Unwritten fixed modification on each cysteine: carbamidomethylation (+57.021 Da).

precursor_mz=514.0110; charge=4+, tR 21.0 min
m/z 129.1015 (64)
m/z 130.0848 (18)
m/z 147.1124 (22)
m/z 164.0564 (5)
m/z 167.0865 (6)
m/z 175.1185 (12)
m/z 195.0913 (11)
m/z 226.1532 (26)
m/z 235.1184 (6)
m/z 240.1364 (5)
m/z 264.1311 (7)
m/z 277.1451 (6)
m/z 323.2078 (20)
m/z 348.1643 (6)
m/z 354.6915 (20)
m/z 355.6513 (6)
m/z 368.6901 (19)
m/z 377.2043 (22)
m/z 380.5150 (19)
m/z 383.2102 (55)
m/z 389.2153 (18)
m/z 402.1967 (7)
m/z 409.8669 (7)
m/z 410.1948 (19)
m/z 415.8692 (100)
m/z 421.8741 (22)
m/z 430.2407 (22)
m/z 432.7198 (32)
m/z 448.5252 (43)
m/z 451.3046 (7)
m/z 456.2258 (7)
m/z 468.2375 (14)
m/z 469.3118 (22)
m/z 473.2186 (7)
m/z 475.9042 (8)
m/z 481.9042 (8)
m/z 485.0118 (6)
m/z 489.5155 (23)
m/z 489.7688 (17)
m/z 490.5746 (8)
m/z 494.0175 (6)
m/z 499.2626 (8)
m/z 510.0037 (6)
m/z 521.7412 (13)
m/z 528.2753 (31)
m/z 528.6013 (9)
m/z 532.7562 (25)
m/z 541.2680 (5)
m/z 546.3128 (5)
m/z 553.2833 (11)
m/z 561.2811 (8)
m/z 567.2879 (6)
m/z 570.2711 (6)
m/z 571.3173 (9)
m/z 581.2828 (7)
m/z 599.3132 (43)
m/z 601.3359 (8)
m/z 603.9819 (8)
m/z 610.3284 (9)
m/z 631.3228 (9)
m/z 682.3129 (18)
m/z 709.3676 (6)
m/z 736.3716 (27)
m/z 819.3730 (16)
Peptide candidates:
  RLEEAHQAEKPQS(+79.97)PPKK: 99%
Mods: phosphorylation on S13; Molecular formula: C85H142N27O30P; Intensity explained: 38%; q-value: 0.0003; Species: Homo sapiens; Residues whose order the peaks leave open: R1-E4, K10-Q12, P14-K16
Labelled peaks: 129.10: y1-H2O; 130.08: y1-NH3; 147.11: y1; 323.21: internal-PPK; 368.69: b6^2; 432.72: b7^2; 451.30: y4-H2O; 468.24: b8^2; 469.31: y4; 489.52: precursor-H3PO4^4; 489.77: precursor-H3PO4^4 isotope; 528.28: b4; 532.76: b9^2; 546.31: y10-H3PO4^2; 571.32: a5; 599.31: b5; 709.37: b12^2; 736.37: b6

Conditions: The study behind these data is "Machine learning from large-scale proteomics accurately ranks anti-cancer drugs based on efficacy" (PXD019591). Sample source (organism): Homo sapiens. Conditions of this sample: material: cancer cell line. Proteolytic enzyme: trypsin. Acquisition was done on Q Exactive Plus.